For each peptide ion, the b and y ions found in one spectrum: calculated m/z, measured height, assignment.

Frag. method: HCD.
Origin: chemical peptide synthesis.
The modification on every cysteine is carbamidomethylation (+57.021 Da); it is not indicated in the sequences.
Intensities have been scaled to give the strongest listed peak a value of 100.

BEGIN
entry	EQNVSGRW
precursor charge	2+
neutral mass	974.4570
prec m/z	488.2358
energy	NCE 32
productMz: 771.374; int: 4.0; id: b7
productMz: 718.363; int: 47.0; id: y6
productMz: 604.320; int: 26.0; id: y5
productMz: 505.252; int: 100.0; id: y4
productMz: 471.220; int: 4.0; id: b4
productMz: 418.220; int: 22.0; id: y3
productMz: 386.191; int: 26.0; id: b7^2
productMz: 372.151; int: 3.0; id: b3
productMz: 258.108; int: 8.0; id: b2
productMz: 205.097; int: 18.0; id: y1
END

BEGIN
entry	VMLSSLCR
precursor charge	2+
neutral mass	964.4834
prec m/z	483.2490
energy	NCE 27
productMz: 866.422; int: 15.0; id: y7
productMz: 735.382; int: 100.0; id: y6
productMz: 622.298; int: 54.0; id: y5
productMz: 535.266; int: 14.0; id: y4
productMz: 448.234; int: 4.0; id: y3
productMz: 433.715; int: 2.0; id: y7^2
productMz: 368.195; int: 3.0; id: y6^2
productMz: 344.200; int: 3.0; id: b3
productMz: 335.150; int: 2.0; id: y2
productMz: 231.116; int: 38.0; id: b2
productMz: 175.119; int: 3.0; id: y1
END

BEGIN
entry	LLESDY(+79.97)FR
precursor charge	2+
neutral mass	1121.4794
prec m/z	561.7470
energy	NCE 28
productMz: 1009.403; int: 27.0; id: y7
productMz: 896.319; int: 100.0; id: y6
productMz: 767.276; int: 84.0; id: y5
productMz: 680.244; int: 17.0; id: y4
productMz: 565.217; int: 13.0; id: y3
productMz: 505.205; int: 6.0; id: y7^2
productMz: 448.663; int: 1.0; id: y6^2
productMz: 384.142; int: 1.0; id: y5^2
productMz: 356.218; int: 6.0; id: b3
productMz: 340.626; int: 3.0; id: y4^2
productMz: 322.187; int: 6.0; id: y2
productMz: 227.175; int: 48.0; id: b2
productMz: 175.119; int: 7.0; id: y1
END

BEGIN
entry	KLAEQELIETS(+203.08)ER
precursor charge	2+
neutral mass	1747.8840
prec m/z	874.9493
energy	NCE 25
productMz: 1620.796; int: 14.0; id: y12
productMz: 1507.712; int: 44.0; id: y11
productMz: 1436.675; int: 28.0; id: y10
productMz: 1307.633; int: 40.0; id: y9
productMz: 1179.574; int: 38.0; id: y8
productMz: 1054.578; int: 44.0; id: b9
productMz: 1050.531; int: 49.0; id: y7
productMz: 937.447; int: 55.0; id: y6
productMz: 925.535; int: 42.0; id: b8
productMz: 824.363; int: 100.0; id: y5
productMz: 812.451; int: 54.0; id: b7
productMz: 699.367; int: 42.0; id: b6
productMz: 695.321; int: 59.0; id: y4
productMz: 594.273; int: 9.0; id: y3
productMz: 570.325; int: 11.0; id: b5
productMz: 442.266; int: 36.0; id: b4
productMz: 313.223; int: 9.0; id: b3
productMz: 242.186; int: 27.0; id: b2
productMz: 175.119; int: 27.0; id: y1
END

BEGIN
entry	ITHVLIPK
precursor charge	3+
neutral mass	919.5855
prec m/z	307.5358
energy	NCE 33
productMz: 569.402; int: 4.0; id: y5
productMz: 564.350; int: 6.0; id: b5
productMz: 470.334; int: 4.0; id: y4
productMz: 451.266; int: 33.0; id: b4
productMz: 404.258; int: 1.0; id: y7^2
productMz: 357.250; int: 7.0; id: y3
productMz: 353.734; int: 8.0; id: y6^2
productMz: 352.198; int: 33.0; id: b3
productMz: 244.166; int: 100.0; id: y2
productMz: 215.139; int: 1.0; id: b2
productMz: 147.113; int: 28.0; id: y1
END

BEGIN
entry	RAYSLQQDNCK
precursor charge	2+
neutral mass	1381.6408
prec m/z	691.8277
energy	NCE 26
productMz: 1236.543; int: 25.0; id: b10
productMz: 1076.512; int: 47.0; id: b9
productMz: 992.447; int: 10.0; id: y8
productMz: 962.469; int: 100.0; id: b8
productMz: 905.415; int: 7.0; id: y7
productMz: 847.442; int: 35.0; id: b7
productMz: 792.331; int: 14.0; id: y6
productMz: 719.383; int: 61.0; id: b6
productMz: 664.272; int: 22.0; id: y5
productMz: 618.775; int: 22.0; id: b10^2
productMz: 591.325; int: 33.0; id: b5
productMz: 538.760; int: 4.0; id: b9^2
productMz: 536.213; int: 20.0; id: y4
productMz: 478.241; int: 13.0; id: b4
productMz: 421.186; int: 71.0; id: y3
productMz: 391.209; int: 15.0; id: b3
productMz: 307.143; int: 44.0; id: y2
productMz: 228.146; int: 6.0; id: b2
productMz: 147.113; int: 18.0; id: y1
END

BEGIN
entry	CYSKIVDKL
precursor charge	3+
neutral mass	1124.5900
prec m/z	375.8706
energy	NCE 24
productMz: 866.408; int: 4.0; id: b7
productMz: 802.503; int: 2.0; id: y7
productMz: 751.381; int: 3.0; id: b6
productMz: 715.471; int: 3.0; id: y6
productMz: 652.312; int: 12.0; id: b5
productMz: 587.376; int: 29.0; id: y5
productMz: 539.228; int: 22.0; id: b4
productMz: 497.755; int: 11.0; id: b8^2
productMz: 483.287; int: 56.0; id: y8^2
productMz: 474.292; int: 100.0; id: y4
productMz: 433.707; int: 2.0; id: b7^2
productMz: 411.133; int: 24.0; id: b3
productMz: 401.755; int: 71.0; id: y7^2
productMz: 375.224; int: 70.0; id: y3
productMz: 358.239; int: 10.0; id: y6^2
productMz: 326.660; int: 6.0; id: b5^2
productMz: 324.101; int: 21.0; id: b2
productMz: 294.192; int: 14.0; id: y5^2
productMz: 270.118; int: 9.0; id: b4^2
productMz: 260.197; int: 25.0; id: y2
productMz: 237.650; int: 11.0; id: y4^2
productMz: 132.102; int: 13.0; id: y1
END

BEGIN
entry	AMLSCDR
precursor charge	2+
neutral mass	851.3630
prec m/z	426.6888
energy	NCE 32
productMz: 781.333; int: 5.0; id: y6
productMz: 650.293; int: 100.0; id: y5
productMz: 537.209; int: 71.0; id: y4
productMz: 450.177; int: 11.0; id: y3
productMz: 325.650; int: 1.0; id: y5^2
productMz: 290.146; int: 4.0; id: y2
productMz: 203.085; int: 24.0; id: b2
productMz: 175.119; int: 18.0; id: y1
END

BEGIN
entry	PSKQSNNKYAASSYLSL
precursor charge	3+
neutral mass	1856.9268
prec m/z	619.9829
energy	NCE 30
productMz: 1276.628; int: 1.0; id: b12
productMz: 1189.596; int: 3.0; id: b11
productMz: 1118.559; int: 3.0; id: b10
productMz: 1047.522; int: 3.0; id: b9
productMz: 884.458; int: 4.0; id: b8
productMz: 863.923; int: 6.0; id: b16^2
productMz: 837.428; int: 2.0; id: y15^2
productMz: 820.407; int: 14.0; id: b15^2
productMz: 811.420; int: 3.0; id: y8
productMz: 773.381; int: 3.0; id: y14^2
productMz: 763.865; int: 42.0; id: b14^2
productMz: 756.363; int: 5.0; id: b7
productMz: 682.334; int: 28.0; id: b13^2
productMz: 642.321; int: 4.0; id: b6
productMz: 638.818; int: 7.0; id: b12^2
productMz: 595.302; int: 9.0; id: b11^2
productMz: 559.783; int: 6.0; id: b10^2
productMz: 528.278; int: 3.0; id: b5
productMz: 524.265; int: 3.0; id: b9^2
productMz: 442.733; int: 4.0; id: b8^2
productMz: 441.246; int: 5.0; id: b4
productMz: 332.218; int: 4.0; id: y3
productMz: 313.187; int: 6.0; id: b3
productMz: 219.134; int: 100.0; id: y2
productMz: 185.092; int: 5.0; id: b2
productMz: 157.097; int: 2.0; id: b3^2
productMz: 132.102; int: 45.0; id: y1
END

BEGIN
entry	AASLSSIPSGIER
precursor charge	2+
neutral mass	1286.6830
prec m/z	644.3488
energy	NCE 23
productMz: 1145.616; int: 2.0; id: y11
productMz: 1058.584; int: 2.0; id: y10
productMz: 945.500; int: 27.0; id: y9
productMz: 858.468; int: 19.0; id: y8
productMz: 771.436; int: 10.0; id: y7
productMz: 658.352; int: 100.0; id: y6
productMz: 630.346; int: 8.0; id: b7
productMz: 573.312; int: 3.0; id: y11^2
productMz: 561.299; int: 2.0; id: y5
productMz: 529.796; int: 2.0; id: y10^2
productMz: 517.262; int: 4.0; id: b6
productMz: 474.267; int: 1.0; id: y4
productMz: 430.230; int: 6.0; id: b5
productMz: 343.198; int: 5.0; id: b4
productMz: 304.162; int: 1.0; id: y2
productMz: 230.114; int: 7.0; id: b3
productMz: 143.081; int: 2.0; id: b2
END